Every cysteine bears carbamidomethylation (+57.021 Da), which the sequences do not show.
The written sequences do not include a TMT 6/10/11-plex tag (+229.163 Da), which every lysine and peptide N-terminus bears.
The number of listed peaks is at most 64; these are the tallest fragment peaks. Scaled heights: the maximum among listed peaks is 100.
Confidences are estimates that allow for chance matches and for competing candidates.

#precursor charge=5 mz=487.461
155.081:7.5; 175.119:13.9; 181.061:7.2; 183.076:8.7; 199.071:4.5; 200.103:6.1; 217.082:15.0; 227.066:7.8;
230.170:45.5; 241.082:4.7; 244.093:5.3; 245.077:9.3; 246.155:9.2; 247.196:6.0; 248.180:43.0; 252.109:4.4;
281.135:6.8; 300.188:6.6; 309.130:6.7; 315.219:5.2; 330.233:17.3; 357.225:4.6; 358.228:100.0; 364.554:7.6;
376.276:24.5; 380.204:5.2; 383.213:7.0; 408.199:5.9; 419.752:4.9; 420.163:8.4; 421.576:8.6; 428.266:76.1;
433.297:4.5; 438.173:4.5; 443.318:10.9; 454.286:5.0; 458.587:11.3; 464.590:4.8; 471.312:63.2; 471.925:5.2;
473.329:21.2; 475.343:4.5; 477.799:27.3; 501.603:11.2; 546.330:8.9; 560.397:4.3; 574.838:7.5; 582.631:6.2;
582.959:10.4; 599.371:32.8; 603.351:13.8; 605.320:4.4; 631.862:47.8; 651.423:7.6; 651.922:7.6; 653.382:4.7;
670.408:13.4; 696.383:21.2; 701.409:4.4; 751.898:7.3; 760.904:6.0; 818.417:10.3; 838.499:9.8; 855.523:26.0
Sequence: QLQAQDEEGGGHVPERPK (firm)
Formula: C98[13C]8H171N29[15N]2O34
Theoretical neutral mass: 2432.2814 Da
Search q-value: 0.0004
Taxon: Homo sapiens
Order taken from the database: P14-E15
Peak identities: QA internal at 200.103; DE-CO internal at 217.082; DE-H2O internal at 227.066; tag ion at 230.170; QD internal at 244.093; DE internal at 245.077; GGH internal at 252.109; GGGH internal at 309.130; y3^2 at 315.219; a1 at 330.233; b1 at 358.228; y7^3 at 364.554; y1 at 376.276; y5-NH3^2 at 419.752; y10^3 at 421.576; y5^2 at 428.266; a2 at 443.318; b2-NH3 at 454.286; y11^3 at 464.590; b2 at 471.312; y2 at 473.329; y6^2 at 477.799; y7^2 at 546.330; y8^2 at 574.838; b3 at 599.371; y9^2 at 603.351; y10^2 at 631.862; b4-NH3 at 653.382; b4 at 670.408; y11^2 at 696.383; y12-H2O^2 at 751.898; y12^2 at 760.904; y13^2 at 818.417; y5-NH3 at 838.499; y5 at 855.523

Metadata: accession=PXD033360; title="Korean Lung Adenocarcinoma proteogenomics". The sample material stems from Homo sapiens. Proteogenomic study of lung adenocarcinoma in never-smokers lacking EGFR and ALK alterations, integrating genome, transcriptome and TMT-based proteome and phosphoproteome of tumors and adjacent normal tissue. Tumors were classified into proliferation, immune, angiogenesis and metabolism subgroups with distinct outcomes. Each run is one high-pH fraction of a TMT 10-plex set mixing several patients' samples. Sample details: material: lung tissue; clinical group: never-smoker lung adenocarcinoma without EGFR or ALK alteration; extract: tryptic peptides, high-pH reversed-phase fraction, global proteome; fraction: 22. Proteins were cut into peptides with trypsin. Mass spectrometer: Q Exactive. Fragmentation method: HCD.